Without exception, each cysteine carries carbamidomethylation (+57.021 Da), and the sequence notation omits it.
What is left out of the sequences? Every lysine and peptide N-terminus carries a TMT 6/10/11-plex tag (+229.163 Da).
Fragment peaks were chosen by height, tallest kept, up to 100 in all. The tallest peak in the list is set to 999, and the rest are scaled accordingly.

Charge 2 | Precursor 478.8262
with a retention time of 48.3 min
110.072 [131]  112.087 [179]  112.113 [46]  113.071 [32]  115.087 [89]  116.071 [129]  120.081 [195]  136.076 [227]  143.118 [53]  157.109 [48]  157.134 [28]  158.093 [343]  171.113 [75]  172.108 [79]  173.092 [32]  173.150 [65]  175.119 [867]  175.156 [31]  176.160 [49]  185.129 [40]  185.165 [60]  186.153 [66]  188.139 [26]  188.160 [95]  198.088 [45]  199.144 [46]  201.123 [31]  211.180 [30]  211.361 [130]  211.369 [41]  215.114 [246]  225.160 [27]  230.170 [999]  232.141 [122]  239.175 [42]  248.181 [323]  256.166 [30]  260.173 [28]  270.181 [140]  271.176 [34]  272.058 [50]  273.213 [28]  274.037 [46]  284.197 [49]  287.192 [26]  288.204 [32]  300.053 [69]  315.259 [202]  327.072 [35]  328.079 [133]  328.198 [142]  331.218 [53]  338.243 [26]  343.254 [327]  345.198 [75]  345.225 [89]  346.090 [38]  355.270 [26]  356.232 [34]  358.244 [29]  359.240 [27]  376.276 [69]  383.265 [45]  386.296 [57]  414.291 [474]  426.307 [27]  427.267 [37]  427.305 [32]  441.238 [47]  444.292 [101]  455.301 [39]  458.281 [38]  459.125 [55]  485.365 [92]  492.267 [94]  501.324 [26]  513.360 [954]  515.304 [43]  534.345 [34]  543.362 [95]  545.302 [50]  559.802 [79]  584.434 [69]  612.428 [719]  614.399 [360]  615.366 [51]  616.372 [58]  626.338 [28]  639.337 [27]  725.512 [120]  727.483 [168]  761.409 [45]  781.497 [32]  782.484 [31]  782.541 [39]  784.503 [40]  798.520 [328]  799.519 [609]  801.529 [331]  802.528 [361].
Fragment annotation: imm(R-NH3) 112.09 | int(AV-CO) 143.12 | y1-H2O 157.11 | y1-NH3 158.09 | int(AV) 171.11 | y1 175.12 | int(VV) 199.14 | y2-NH3 215.11 | whole tag 230.17 | y2 232.14 | int(AVV) 270.18 | a1 315.26 | y3-NH3 328.20 | b1 343.25 | y3 345.23 | int(AVVI) 383.27 | a2 386.30 | b2 414.29 | y4-NH3 427.27 | y4 444.29 | a3 485.37 | b3 513.36 | y5 543.36 | a4 584.43 | b4 612.43 | y6 614.40 | b5 725.51 | b6 782.54
Peptide: LAVVIGR
Estimated probability: 99%
Mods: only the fixed ones | Formula: C41[13C]4H82N11[15N]O10 | Calculated mass: 955.6381 Da | Mass error: -0.3 ppm | Explained intensity: 55% | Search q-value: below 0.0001 | Protein match: 6,7-dimethyl-8-ribityllumazine synthase (ribH, Q31KZ5) | Protein positions: 16-22 | Protein's organism: Synechococcus elongatus

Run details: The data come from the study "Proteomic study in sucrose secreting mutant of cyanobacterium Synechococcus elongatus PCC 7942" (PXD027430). organism=Synechococcus elongatus PCC 7942 = FACHB-805. The proteins were cleaved with trypsin. Note that the instrument was Q Exactive HF.